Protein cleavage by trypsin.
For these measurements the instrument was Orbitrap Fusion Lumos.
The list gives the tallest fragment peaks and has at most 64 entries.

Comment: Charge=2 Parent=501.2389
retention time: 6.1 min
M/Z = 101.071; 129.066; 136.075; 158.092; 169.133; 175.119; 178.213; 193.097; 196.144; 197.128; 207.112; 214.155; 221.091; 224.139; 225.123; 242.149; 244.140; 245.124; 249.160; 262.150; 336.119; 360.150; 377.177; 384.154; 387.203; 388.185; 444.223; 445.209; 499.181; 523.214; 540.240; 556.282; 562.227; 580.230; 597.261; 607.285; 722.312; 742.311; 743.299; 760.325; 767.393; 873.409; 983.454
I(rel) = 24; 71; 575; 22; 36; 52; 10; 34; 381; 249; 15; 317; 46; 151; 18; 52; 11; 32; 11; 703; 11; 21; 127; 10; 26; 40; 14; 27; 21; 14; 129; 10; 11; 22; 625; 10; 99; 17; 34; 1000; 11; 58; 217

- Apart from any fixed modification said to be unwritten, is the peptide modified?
  No, none.

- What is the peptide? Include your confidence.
  QIYGYDSR - 99%

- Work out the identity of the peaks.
  y1 175.119
y2 262.150
y3 377.177
y4 540.240
y5 597.261
y6 760.325
y7 873.409
b2 242.149
y1-NH3 158.092
y2-H2O 244.140
y2-NH3 245.124
y3-NH3 360.150
y4-NH3 523.214
y5-NH3 580.230
y6-H2O 742.311
y6-NH3 743.299
b2-H2O 224.139
b2-NH3 225.123
b3-H2O 387.203
b3-NH3 388.185
b4-H2O 444.223
b4-NH3 445.209
b5-H2O 607.285
b6-H2O 722.312
a1 101.071
a2 214.155
internal YG-CO 193.097
internal YG 221.091
internal GYD 336.119
internal YGY 384.154
internal YGYD 499.181
imm. Y 136.075

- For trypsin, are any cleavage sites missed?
  There are none.

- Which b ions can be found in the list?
  b2.